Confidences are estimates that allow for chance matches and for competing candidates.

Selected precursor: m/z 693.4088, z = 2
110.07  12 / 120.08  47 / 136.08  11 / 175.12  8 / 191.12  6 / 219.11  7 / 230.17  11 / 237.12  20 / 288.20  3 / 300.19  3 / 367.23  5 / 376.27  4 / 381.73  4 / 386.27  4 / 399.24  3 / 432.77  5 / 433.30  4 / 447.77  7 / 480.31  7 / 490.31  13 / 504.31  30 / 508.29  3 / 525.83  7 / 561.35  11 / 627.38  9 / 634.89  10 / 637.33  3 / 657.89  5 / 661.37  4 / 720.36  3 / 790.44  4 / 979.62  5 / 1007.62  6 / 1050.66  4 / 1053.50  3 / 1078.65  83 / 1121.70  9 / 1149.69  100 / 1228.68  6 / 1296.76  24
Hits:
* (+229.16)-RPINSPIAAFA	confident
Mods: a TMT 6/10/11-plex tag on the N-terminus; Molecular formula: C61[13C]4H105N16[15N]O16; Backbone bonds with an ion: 7 of 10; Observed mass: 1384.803 Da; Residues whose order the peaks leave open: P2-S5
Peak identities: 120.08 (imm F), 219.11 (y2-H2O+), 230.17 (whole tag), 237.12 (y2+), 386.27 (b1+), 399.24 (b5++), 447.77 (b6++), 504.31 (b7++), 979.62 (a7+), 1007.62 (b7+), 1050.66 (a8+), 1078.65 (b8+), 1121.70 (a9+), 1149.69 (b9+), 1296.76 (b10+)

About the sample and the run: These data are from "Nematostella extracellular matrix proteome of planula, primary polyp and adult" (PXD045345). The sample originates from Nematostella vectensis. Sample details: material: decellularized mesoglea (extracellular matrix). enzyme=trypsin. The mass spectrometer was Q Exactive.